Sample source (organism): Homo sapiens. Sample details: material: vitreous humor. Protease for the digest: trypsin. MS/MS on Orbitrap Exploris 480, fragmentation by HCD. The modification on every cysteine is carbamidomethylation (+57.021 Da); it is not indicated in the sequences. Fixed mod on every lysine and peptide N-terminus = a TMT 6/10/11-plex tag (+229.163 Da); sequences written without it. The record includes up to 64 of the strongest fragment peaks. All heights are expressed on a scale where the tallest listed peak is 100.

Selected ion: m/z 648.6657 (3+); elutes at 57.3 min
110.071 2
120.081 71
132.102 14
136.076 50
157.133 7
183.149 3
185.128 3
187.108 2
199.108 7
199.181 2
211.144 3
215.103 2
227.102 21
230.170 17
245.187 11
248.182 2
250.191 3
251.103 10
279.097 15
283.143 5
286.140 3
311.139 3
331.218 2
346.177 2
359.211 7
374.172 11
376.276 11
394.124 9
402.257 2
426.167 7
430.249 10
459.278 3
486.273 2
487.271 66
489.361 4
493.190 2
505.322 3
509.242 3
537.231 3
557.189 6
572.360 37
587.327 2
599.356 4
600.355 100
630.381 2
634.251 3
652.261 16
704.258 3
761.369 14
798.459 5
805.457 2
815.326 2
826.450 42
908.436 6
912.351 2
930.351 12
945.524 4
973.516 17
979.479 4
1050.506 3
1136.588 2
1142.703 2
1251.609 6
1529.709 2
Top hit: EAGIPEFYDYDVALI
Reliability: firm, 99%
Modified residues: only the fixed ones
Calculated monoisotopic mass: 1942.9767 Da
Precursor mass error: -0.7 ppm
Backbone bonds with an ion: 11 of 14
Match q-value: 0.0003
From protein: Complement factor B (CFB, P00751)
Protein positions: 566-580
Species: Homo sapiens
Neutral mass: 1942.975 Da
Stretches of unproven order: P5-E6, Y10-D11, V12-A13
Interpreted peaks:
immonium F	120.081
y1	132.102
immonium Y	136.076
internal AL-CO	157.133
internal IP-CO	183.149
internal AL	185.128
internal DV-CO	187.108
internal PE-CO	199.108
internal IP	211.144
internal DV	215.103
internal PE	227.102
cleaved tag	230.170
y2	245.187
internal YD-CO	251.103
internal YD	279.097
internal FY-CO	283.143
internal DVA	286.140
internal FY	311.139
a1	331.218
b1	359.211
internal PEF	374.172
internal DYD	394.124
a2	402.257
internal FYD	426.167
b2	430.249
a3	459.278
b3	487.271
internal DYDV	493.190
internal PEFY	537.231
internal YDYD	557.189
a4	572.360
b4	600.355
internal PEFYD	652.261
a6	798.459
internal PEFYDY	815.326
b6	826.450
a7	945.524
b7	973.516
b8	1136.588
b9	1251.609
b11	1529.709